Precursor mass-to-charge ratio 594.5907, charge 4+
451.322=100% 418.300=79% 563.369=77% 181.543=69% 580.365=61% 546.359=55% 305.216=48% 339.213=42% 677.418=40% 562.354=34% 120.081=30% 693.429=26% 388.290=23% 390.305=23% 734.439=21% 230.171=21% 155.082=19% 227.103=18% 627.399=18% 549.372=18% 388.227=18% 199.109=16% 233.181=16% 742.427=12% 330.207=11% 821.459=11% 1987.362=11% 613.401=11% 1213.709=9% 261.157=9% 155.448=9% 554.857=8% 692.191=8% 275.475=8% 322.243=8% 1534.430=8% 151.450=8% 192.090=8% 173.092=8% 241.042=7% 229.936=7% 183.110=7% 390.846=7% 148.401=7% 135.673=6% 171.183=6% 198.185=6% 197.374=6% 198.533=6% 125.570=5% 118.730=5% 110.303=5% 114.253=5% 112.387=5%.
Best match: [TMTpro]-IQFK[TMTpro]QDDGTGPEK[TMTpro] 99%
Modified residues: a TMTpro tag on the N-terminus, a TMTpro tag on K4 and a TMTpro tag on K13
Elemental formula: C87[13C]21H174N20[15N]6O32
Monoisotopic mass: 2374.3314 Da
Matched intensity: 68%
Backbone bonds with an ion: 10 of 12
Protein's organism: Mus musculus
Residues the ladder does not order: G8-T9
Fragment assignments: y1 451.322; b1 418.300; b4 2+ 563.369; y2 580.365; b2 546.359; tag ion 305.216; y3 2+ 339.213; y3 677.418; y2-H2O 562.354; imm F 120.081; b3 693.429; a1 390.305; y4 734.439; int. GP 155.082; int. PE 227.103; b5 2+ 627.399; int. PE-CO 199.109; b7 2+ 742.427; y3-H2O 2+ 330.207; b9 2+ 821.459; b4-NH3 2+ 554.857

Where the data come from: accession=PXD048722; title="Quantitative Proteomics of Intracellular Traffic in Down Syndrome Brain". In terms of species, the sample is from Mus musculus. Sample details: strain: Ts65Dn x B6C3F1 offspring; material: cerebral cortex synaptic fraction; extract: Triton-insoluble synaptic fraction. Protease for the digest: trypsin. Instrument = Orbitrap Fusion.